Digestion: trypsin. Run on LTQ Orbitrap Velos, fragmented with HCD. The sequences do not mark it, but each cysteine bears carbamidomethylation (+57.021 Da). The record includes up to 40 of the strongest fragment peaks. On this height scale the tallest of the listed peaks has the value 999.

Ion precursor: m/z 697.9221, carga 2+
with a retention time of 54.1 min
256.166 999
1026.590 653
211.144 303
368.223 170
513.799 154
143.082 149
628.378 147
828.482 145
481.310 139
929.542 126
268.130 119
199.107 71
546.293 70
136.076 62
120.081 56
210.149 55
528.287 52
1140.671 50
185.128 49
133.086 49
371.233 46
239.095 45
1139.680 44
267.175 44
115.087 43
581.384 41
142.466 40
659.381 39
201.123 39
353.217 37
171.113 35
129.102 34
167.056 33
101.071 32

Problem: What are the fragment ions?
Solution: y2 = 267.175, y3 = 368.223, y4 = 481.310, y5 = 628.378, y6 2+ = 371.233, y7 = 828.482, y8 = 929.542, y9 = 1026.590, y9 2+ = 513.799, y10 = 1139.680, b2 = 143.082, b3 = 256.166, a2 = 115.087, PT-CO internal = 171.113, AI internal = 185.128, PT internal = 199.107, SI internal = 201.123, LP internal = 211.144, PTSIF internal = 546.293, PTSIFL internal = 659.381, imm F = 120.081

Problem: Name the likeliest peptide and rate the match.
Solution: AAILPTSIFLTNK(+6) (99%)

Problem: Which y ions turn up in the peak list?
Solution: y2, y3, y4, y5, y6, y7, y8, y9 and y10.

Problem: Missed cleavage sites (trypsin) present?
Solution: No site was missed.

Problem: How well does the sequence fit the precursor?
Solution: The calculated m/z is 697.9211, so the error is +1.4 ppm.